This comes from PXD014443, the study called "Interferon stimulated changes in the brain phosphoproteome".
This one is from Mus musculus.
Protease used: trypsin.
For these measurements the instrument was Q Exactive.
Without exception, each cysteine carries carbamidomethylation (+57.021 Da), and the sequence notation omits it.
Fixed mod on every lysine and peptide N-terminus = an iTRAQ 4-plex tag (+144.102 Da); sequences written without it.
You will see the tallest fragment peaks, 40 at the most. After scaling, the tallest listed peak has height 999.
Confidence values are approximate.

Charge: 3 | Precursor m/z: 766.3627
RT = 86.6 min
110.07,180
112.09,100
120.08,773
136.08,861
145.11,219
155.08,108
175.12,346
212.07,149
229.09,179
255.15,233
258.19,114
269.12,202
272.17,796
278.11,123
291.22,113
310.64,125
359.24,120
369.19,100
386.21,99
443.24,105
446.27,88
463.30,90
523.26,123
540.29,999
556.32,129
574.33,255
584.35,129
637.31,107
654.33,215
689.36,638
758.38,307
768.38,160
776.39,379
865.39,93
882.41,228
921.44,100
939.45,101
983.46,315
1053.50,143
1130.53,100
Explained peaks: 112.09 = Imm-R-NH3, 120.08 = Imm-F, 136.08 = Imm-Y, 145.11 = intact tag, 155.08 = PG internal, 175.12 = y1, 229.09 = NN internal, 255.15 = y2-NH3, 258.19 = b1, 269.12 = NPG internal, 272.17 = y2, 278.11 = YN internal, 359.24 = b2, 369.19 = y3-NH3, 386.21 = y3, 443.24 = y4, 446.27 = b3, 523.26 = y5-NH3, 540.29 = y5, 556.32 = b4-H2O, 574.33 = b4, 637.31 = y6-NH3, 654.33 = y6, 689.36 = b5, 758.38 = b6-H2O, 768.38 = y7, 776.39 = b6, 865.39 = y8-NH3, 882.41 = y8, 921.44 = b7-H2O, 939.45 = b7, 983.46 = y9, 1053.50 = b8, 1130.53 = y10
Hits:
- LTSQDSYNNFTNNNPGNPR | 0.99
Monoisotopic mass: 2296.0590 Da; Precursor error: +3.1 ppm; Matched intensity: 92%; Backbone bonds with an ion: 18 of 18; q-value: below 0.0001; Protein match: BCAS3 microtubule associated cell migration factor (Bcas3, Q8CCN5); Protein positions: 498-516; Precursor neutral mass: 2296.066 Da